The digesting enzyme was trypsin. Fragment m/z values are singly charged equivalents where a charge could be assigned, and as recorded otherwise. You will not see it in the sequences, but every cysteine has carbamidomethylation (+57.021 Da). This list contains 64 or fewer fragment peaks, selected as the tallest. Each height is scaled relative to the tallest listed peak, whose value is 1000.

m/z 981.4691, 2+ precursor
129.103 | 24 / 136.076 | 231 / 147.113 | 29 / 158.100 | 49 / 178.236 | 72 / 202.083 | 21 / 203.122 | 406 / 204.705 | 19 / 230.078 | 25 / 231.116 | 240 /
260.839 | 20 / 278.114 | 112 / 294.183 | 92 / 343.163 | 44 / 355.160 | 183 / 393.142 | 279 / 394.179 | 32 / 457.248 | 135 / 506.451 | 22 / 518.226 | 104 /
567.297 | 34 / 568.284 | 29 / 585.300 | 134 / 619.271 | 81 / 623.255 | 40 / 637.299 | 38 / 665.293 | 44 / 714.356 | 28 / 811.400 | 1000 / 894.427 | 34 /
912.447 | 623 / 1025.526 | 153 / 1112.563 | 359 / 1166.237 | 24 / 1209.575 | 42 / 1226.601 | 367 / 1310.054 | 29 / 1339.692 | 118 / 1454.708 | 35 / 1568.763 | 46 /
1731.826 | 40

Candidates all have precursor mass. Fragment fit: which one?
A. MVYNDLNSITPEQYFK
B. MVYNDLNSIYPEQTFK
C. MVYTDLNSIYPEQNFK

(A)
Compare the matched b and y ions: 17 for A, 13 for B and 6 for C.

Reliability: 99%
Identified fragments: 147.113 (y1), 294.183 (y2), 457.248 (y3), 585.300 (y4), 714.356 (y5), 811.400 (y6), 912.447 (y7), 1025.526 (y8), 1112.563 (y9), 1226.601 (y10), 1339.692 (y11), 1454.708 (y12), 1568.763 (y13), 1731.826 (y14), 231.116 (b2), 394.179 (b3), 623.255 (b5), 129.103 (y1-H2O), 567.297 (y4-H2O), 568.284 (y4-NH3), 894.427 (y7-H2O), 1209.575 (y10-NH3), 203.122 (a2), 202.083 (internal-NS), 230.078 (internal-ND), 278.114 (internal-YN), 343.163 (internal-NDL), 355.160 (internal-PEQ), 393.142 (internal-YND), 518.226 (internal-PEQY), 665.293 (internal-PEQYF), 136.076 (immonium Y)